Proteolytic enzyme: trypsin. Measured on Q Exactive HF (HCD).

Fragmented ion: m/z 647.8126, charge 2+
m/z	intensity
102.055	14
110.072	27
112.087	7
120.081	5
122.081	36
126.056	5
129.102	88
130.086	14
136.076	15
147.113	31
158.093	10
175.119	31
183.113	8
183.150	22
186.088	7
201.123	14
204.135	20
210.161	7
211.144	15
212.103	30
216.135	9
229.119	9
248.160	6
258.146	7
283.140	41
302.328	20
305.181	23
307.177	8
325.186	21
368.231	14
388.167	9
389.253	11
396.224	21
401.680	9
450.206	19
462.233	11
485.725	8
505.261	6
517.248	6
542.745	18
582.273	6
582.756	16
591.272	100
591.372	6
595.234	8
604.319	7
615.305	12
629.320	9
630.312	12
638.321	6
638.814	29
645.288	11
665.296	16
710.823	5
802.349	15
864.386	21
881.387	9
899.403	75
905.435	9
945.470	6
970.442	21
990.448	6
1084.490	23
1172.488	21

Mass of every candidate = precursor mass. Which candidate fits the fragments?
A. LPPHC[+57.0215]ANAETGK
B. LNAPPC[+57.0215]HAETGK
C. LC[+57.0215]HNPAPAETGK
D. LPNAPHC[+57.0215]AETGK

D
The matched b and y ions number 9 for A, 11 for B, 6 for C and 18 for D.

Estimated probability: 0.99
Matched peaks: {"imm(E)": 102.055, "imm(H)": 110.072, "y1-H2O+": 129.102, "y1-NH3+": 130.086, "y1+": 147.113, "int NA-CO": 158.093, "a2+": 183.150, "int NA": 186.088, "y2+": 204.135, "b2+": 211.144, "int PN": 212.103, "int PNA": 283.140, "y3+": 305.181, "b3-H2O+": 307.177, "b3+": 325.186, "a4+": 368.231, "b4+": 396.224, "y7++": 401.680, "y8++": 450.206, "y9++": 485.725, "y5+": 505.261, "int PNAPH": 517.248, "y10++": 542.745, "y11-H2O++": 582.273, "y11-NH3++": 582.756, "y11++": 591.272, "int PHC[+57.0215]AE": 595.234, "prec-H2O++": 638.814, "y6+": 665.296, "y7+": 802.349, "y8-H2O+": 881.387, "y8+": 899.403, "y9+": 970.442, "b9+": 990.448, "y10+": 1084.490}